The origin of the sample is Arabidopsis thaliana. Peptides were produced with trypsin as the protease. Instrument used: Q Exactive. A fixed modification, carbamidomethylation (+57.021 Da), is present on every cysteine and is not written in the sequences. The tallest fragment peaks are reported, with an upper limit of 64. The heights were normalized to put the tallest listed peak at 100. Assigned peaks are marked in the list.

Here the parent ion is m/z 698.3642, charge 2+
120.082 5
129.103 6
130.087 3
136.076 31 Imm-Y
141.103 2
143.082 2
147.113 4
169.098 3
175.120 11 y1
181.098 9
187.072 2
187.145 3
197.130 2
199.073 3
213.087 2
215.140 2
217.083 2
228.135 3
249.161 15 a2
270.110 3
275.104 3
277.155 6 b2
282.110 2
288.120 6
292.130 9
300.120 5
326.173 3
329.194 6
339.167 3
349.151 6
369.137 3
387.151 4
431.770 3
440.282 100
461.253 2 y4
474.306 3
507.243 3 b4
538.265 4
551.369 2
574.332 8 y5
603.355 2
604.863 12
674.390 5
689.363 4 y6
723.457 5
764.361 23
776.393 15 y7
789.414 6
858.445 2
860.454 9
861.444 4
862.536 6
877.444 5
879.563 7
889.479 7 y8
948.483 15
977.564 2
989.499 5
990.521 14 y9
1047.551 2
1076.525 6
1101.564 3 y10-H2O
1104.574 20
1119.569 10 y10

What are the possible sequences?
LYETLSDIQTGR (high)

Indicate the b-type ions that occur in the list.
b2 and b4.

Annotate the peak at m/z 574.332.
The identity of the m/z 574.332 peak is y5: the last 5 residues (IQTGR), charge 1+.

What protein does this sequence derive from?
Methionine aminotransferase BCAT4 (BCAT4, Q9LE06), residues 328 to 339; the same sequence is also encoded elsewhere (other genes: 3).